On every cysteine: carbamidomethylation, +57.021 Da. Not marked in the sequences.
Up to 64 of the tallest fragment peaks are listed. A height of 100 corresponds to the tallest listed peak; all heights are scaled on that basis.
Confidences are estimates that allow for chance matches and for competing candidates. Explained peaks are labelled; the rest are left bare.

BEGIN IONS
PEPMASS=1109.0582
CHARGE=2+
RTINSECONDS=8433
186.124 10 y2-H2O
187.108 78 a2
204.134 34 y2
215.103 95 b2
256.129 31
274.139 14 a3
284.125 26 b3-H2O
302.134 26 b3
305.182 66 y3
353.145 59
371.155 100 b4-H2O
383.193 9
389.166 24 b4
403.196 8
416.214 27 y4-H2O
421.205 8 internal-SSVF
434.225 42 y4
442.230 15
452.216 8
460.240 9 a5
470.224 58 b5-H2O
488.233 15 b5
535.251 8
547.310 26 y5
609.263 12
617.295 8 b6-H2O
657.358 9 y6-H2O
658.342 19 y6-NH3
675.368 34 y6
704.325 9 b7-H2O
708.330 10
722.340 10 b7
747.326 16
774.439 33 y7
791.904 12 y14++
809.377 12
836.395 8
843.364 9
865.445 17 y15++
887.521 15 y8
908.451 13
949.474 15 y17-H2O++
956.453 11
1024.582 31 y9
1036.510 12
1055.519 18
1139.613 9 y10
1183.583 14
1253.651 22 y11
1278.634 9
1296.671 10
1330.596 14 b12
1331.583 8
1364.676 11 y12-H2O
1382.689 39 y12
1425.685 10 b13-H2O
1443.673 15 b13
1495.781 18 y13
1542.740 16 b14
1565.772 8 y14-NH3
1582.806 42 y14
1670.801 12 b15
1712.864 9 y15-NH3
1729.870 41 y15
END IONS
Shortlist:
- DVSSVFSIENDHLVQIETGK [almost certain]
Molecular formula: C96H153N25O35
Monoisotopic mass: 2216.0961 Da
Explained intensity: 79%
Bonds covered: 17 of 19
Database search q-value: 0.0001
Protein: Fatty acid-binding protein homolog 9 (lbp-9, Q965W1)
Position in protein: 97-116
Stretches of unproven order: D1-V2, G19-K20

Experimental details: Organisms in this study: Caenorhabditis elegans and Homo sapiens. Digestion enzyme: trypsin. Fragmentation was carried out by HCD, with Q Exactive HF as the instrument.